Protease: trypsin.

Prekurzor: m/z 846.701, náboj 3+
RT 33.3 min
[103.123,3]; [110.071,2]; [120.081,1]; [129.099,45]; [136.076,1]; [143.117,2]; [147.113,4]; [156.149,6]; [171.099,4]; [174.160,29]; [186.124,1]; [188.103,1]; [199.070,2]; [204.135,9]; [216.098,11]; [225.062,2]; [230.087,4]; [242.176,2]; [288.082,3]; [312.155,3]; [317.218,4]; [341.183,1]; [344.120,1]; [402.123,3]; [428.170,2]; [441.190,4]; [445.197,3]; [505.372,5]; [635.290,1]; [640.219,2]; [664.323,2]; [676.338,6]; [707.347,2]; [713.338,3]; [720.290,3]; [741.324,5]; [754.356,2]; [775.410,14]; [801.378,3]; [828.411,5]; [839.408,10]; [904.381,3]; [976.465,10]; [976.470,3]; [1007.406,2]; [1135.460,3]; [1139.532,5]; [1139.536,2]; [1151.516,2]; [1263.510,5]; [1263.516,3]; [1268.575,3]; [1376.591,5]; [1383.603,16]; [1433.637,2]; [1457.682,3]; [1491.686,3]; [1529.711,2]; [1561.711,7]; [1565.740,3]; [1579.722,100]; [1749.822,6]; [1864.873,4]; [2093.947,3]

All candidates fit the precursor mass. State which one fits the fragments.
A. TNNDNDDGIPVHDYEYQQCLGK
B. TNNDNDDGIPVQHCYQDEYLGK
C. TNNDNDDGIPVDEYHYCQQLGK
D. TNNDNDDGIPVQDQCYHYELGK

Select C (TNNDNDDGIPVDEYHYCQQLGK).

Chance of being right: 0.99
Peaks accounted for:
m/z 147.113: y1 +K
m/z 204.135: y2 +G
m/z 317.218: y3 +L
m/z 676.338: y6 +CQQ
m/z 839.408: y7 +Y
m/z 976.465: y8 +H
m/z 1139.532: y9 +Y
m/z 1268.575: y10 +E
m/z 1383.603: y11 +D
m/z 1579.722: y13 +PV
m/z 1749.822: y15 +GI
m/z 1864.873: y16 +D
m/z 2093.947: y18 +ND
m/z 216.098: b2 +TN
m/z 186.124: y2-H2O
m/z 1561.711: y13-H2O
m/z 199.070: b2-NH3
m/z 188.103: a2
m/z 288.082: int(DDG)
m/z 312.155: int(PVD)
m/z 344.120: int(NND)
m/z 402.123: int(NDDG)
m/z 741.324: int(PVDEYH)
m/z 110.071: imm. H
m/z 136.076: imm. Y